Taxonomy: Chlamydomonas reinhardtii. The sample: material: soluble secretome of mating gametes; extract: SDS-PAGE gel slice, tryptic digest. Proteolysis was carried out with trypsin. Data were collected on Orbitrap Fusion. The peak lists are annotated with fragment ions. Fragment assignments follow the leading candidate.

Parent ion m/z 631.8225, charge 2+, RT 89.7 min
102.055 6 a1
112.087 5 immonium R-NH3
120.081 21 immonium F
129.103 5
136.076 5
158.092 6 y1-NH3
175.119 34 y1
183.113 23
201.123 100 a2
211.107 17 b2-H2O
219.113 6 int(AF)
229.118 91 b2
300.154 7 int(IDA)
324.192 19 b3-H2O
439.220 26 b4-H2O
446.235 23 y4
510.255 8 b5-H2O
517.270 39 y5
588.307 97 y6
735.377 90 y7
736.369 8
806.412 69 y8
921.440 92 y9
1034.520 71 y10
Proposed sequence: EVIDAFAAAAER, 0.99
Modifications: none
Monoisotopic mass: 1261.6303 Da
Precursor error: +0.1 ppm
Explained intensity: 95%
Species: Chlamydomonas reinhardtii
Neutral mass: 1261.630 Da